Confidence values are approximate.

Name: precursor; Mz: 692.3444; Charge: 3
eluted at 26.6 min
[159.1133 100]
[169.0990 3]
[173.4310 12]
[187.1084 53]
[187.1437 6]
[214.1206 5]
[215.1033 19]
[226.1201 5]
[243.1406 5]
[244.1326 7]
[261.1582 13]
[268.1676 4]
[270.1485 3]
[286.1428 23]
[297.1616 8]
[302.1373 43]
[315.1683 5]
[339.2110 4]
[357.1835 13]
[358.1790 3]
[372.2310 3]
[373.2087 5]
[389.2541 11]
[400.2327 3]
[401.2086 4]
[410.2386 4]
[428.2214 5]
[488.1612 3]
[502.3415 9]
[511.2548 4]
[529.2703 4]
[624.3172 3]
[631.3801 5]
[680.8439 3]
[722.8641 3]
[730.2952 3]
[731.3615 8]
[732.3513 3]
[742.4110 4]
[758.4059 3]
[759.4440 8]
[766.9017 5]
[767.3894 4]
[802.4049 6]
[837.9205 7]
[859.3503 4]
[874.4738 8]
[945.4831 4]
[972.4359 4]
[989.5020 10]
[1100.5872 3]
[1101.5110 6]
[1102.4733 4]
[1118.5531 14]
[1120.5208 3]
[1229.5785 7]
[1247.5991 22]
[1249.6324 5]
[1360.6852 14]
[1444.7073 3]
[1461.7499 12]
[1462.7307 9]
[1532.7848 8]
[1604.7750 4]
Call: SVDVAAATLEEDDQELKNK
ID confidence: 99%
Mods: none
Elemental formula: C86H143N23O36
Calculated monoisotopic mass: 2074.0066 Da
Intensity explained: 77%
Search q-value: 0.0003
Organism: Fusobacterium nucleatum
Observed mass: 2074.011 Da
Residues whose order the peaks leave open: S1-V2, N18-K19
Annotation:
261.16,y2 +NK
389.25,y3 +K
502.34,y4 +L
631.38,y5 +E
759.44,y6 +Q
874.47,y7 +D
989.50,y8 +D
1118.55,y9 +E
1247.60,y10 +E
1360.69,y11 +L
680.84,y11^2
1461.75,y12 +T
731.36,y12^2
1532.78,y13 +A
802.40,y14^2 +A
837.92,y15^2 +A
187.11,b2 +SV
302.14,b3 +D
401.21,b4 +V
244.13,y2-NH3
372.23,y3-NH3
742.41,y6-NH3
1101.51,y9-NH3
1229.58,y10-H2O
1444.71,y12-NH3
722.86,y12-NH3^2
169.10,b2-H2O
159.11,a2
214.12,internal AAA
215.10,internal VD
286.14,internal DVA
315.17,internal AAAT
357.18,internal DVAA

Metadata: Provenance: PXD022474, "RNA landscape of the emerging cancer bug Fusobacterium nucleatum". Derived from Fusobacterium nucleatum subsp. nucleatum ATCC 23726. The sample: strain: ATCC 23726. Cleavage enzyme: trypsin. Peptides were fragmented with HCD and the spectra were recorded on Orbitrap Fusion.